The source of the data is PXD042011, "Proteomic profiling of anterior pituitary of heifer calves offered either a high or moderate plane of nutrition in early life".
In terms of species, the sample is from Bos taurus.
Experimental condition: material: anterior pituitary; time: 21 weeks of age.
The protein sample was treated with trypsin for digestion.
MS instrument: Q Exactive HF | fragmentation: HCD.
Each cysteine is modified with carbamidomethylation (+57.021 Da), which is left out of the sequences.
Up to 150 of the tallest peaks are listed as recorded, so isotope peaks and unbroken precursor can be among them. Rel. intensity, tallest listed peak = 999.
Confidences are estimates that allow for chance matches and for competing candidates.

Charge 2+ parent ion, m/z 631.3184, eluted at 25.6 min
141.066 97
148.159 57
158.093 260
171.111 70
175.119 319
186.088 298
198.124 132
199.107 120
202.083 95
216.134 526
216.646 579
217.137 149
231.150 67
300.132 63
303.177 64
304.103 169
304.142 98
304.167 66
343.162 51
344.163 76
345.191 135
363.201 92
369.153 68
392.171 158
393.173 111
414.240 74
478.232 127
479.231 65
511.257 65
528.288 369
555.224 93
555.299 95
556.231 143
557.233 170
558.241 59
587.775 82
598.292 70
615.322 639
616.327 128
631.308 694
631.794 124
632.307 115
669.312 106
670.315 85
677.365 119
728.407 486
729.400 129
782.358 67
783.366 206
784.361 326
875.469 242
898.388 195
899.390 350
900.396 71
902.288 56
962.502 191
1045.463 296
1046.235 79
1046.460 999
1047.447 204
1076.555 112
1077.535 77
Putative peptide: NANSFISPQQR
Reliability: 99%
Modifications: none
Theoretical neutral mass: 1260.6211 Da
Explained intensity: 30%
Backbone bonds with an ion: 8 of 10
Protein's organism: Bos taurus
Precursor neutral mass: 1260.622 Da
Ion assignments: 615.322 y5, 728.407 y6, 528.288 y4, 175.119 y1, 186.088 b2, 158.093 a2, 875.469 y7, 962.502 y8, 616.327 y5 iso1, 1076.555 y9, 598.292 y5-NH3, 369.153 b4-H2O, 511.257 y4-NH3, 303.177 y2, 300.132 b3